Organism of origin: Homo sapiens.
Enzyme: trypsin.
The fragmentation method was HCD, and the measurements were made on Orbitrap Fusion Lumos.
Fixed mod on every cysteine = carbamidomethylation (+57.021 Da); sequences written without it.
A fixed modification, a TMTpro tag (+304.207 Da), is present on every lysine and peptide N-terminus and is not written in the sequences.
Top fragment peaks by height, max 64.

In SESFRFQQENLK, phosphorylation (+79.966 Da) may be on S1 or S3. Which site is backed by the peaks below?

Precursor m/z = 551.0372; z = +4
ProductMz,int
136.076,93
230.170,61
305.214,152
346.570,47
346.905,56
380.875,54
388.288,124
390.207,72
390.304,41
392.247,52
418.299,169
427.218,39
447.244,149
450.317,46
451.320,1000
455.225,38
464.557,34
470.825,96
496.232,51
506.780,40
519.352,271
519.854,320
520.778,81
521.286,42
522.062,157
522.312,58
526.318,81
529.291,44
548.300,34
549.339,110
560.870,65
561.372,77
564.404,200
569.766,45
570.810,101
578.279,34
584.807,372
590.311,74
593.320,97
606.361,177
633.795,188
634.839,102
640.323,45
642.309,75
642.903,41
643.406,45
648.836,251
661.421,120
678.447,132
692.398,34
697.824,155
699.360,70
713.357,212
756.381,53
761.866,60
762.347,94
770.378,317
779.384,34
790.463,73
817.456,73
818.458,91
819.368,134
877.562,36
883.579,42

Site: S3. Peptide: SES(ph)FRFQQENLK. S3 fits b1 at 392.247 and b2 at 521.286; the alternative, S1, fails to.

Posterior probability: 98%
Labelled peaks: y1 451.320, y2 564.404, y3 678.447, b1 392.247, b2 521.286, b5 2+ 496.232, b6 2+ 569.766, b7 2+ 633.795, b8 2+ 697.824, b9 2+ 762.347, b10 2+ 819.368, y3-NH3 661.421, y4-NH3 790.463, b3-H3PO4 590.311, b5-H3PO4 2+ 447.244, b6-H3PO4 2+ 520.778, b7-H3PO4 2+ 584.807, b8-H3PO4 2+ 648.836, b9-H3PO4 2+ 713.357, b10-H3PO4 2+ 770.378, tag ion 305.214